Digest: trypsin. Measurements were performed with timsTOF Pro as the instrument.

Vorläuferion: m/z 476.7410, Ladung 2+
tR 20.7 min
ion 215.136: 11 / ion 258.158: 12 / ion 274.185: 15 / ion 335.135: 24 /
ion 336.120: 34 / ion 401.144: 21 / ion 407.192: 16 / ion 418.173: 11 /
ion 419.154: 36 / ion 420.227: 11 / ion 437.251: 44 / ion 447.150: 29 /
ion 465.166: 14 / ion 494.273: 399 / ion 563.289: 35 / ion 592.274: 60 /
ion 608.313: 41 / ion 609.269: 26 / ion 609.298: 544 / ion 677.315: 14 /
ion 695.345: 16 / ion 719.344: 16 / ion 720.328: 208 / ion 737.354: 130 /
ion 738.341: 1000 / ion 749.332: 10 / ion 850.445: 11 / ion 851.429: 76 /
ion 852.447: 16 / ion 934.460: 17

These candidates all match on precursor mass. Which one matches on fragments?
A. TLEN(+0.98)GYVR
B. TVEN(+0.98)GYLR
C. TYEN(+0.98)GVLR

(A)

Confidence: 99%
Fragment annotation: 738.341 = y6 | 609.298 = y5 | 494.273 = y4 | 720.328 = y6-18 | 851.429 = y7 | 592.274 = y5-17 | 437.251 = y3 | 336.120 = int N(+0.98)GY | 274.185 = y2 | 420.227 = y3-17 | 215.136 = b2